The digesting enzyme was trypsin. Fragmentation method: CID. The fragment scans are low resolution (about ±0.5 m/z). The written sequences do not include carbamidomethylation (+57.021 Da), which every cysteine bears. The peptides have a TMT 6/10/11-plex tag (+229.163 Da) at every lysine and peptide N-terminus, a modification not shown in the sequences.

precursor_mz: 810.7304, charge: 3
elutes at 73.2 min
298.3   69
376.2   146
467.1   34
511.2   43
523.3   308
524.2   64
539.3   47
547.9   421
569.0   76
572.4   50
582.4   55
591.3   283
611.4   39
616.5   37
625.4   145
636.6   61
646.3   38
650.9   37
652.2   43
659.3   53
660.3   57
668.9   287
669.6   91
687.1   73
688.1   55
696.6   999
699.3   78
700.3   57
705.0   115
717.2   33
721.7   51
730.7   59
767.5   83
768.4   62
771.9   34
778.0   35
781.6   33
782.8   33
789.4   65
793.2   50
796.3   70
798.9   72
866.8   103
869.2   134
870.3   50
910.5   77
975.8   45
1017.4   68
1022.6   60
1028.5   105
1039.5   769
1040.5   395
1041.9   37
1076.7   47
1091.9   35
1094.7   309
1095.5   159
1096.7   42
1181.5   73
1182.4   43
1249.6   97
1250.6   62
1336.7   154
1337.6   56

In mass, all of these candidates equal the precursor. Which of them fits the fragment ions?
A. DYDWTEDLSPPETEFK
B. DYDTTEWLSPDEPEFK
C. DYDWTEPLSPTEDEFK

Option C.

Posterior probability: 99%
Matched peaks: y1 376.2, y2 523.3, y2 isotope 524.2, y7 2+ 547.9, y8 2+ 591.3, b8 2+ 625.4, b9 2+ 668.9, y10 2+ 696.6, y4 767.5, b5 910.5, b6 1039.5, b6 isotope 1040.5, y7 1094.7, y7 isotope 1095.5, y8 1181.5, y8 isotope 1182.4, b8 1249.6, b8 isotope 1250.6, b9 1336.7, b9 isotope 1337.6